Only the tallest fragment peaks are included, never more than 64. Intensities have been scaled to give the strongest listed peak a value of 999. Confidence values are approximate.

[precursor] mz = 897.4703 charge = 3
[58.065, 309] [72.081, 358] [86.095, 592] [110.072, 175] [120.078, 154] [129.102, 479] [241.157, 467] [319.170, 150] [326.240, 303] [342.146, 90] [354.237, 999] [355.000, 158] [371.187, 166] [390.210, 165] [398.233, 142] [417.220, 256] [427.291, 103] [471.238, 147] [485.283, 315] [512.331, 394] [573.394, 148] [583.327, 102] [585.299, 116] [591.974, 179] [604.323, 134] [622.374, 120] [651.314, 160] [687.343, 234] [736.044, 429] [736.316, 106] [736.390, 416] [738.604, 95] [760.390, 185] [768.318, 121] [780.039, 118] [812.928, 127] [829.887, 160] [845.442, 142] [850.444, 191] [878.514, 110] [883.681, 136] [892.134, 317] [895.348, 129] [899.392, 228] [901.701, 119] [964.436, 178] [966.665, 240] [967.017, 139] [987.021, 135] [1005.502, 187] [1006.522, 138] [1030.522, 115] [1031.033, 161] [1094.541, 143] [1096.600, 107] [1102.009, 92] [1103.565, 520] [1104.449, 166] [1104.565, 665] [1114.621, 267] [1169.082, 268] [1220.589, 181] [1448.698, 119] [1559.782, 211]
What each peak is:
ion	m/z
y3 +GSR	319.17
y4 +A	390.21
y7 +EIQ	760.39
y10 +IQL	1114.62
y18^2	1005.50
y20^2 +PV	1103.57
y21^2 +M	1169.08
y23^3 +VL	850.44
b2 +(fo)-IV	241.16
b3 +L	354.24
b4 +M	485.28
b11	1220.59
b13 +ID	1448.70
b15^2 +KI	845.44
b18^2 +QLE	1030.52
y10-H2O	1096.60
b14-NH3	1559.78
a3	326.24
int. QLE	371.19
immonium V	72.08
immonium L/I	86.10
immonium H	110.07
b18^2 13C	1031.03
Proposed sequence: (fo)-IVLMPVHTDADIDKIQLEIQAGSR
Est. probability: 0.80

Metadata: The sample was digested using trypsin. Fragmentation | CID.